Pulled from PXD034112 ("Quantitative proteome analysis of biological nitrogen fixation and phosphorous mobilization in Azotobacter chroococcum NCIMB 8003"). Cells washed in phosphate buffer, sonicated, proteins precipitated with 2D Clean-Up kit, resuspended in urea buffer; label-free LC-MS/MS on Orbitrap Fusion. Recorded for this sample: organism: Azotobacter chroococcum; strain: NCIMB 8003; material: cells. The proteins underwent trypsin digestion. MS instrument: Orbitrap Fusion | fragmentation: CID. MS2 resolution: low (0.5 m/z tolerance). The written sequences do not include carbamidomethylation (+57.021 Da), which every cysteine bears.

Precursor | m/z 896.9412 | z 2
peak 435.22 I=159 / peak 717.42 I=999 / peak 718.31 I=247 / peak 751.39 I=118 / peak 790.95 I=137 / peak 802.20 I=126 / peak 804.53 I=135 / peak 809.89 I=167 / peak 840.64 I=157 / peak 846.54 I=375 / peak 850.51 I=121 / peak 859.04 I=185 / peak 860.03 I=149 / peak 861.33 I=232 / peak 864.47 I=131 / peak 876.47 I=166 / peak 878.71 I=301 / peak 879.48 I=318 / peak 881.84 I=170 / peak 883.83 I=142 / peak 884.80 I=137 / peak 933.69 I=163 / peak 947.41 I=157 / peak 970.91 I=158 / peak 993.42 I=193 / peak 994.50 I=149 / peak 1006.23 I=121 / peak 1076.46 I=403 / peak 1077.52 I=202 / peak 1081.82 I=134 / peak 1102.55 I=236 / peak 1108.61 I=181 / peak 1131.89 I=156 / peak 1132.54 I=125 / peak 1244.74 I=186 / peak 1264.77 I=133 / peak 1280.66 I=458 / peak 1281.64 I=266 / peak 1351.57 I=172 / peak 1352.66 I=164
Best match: GLAEAAGDDFEPNAFLR
Confidence: 90%
Modified residues: none
Elemental formula: C79H117N21O27
Mass error: +14.0 ppm
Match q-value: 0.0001
Ions assigned: 435.22 y3; 717.42 y6; 846.54 y7; 993.42 y8; 1108.61 y9; 1280.66 y11; 1351.57 y12; 947.41 b10; 1076.46 b11; 718.31 y6 isotope; 994.50 y8 isotope; 1077.52 b11 isotope; 1281.64 y11 isotope; 1352.66 y12 isotope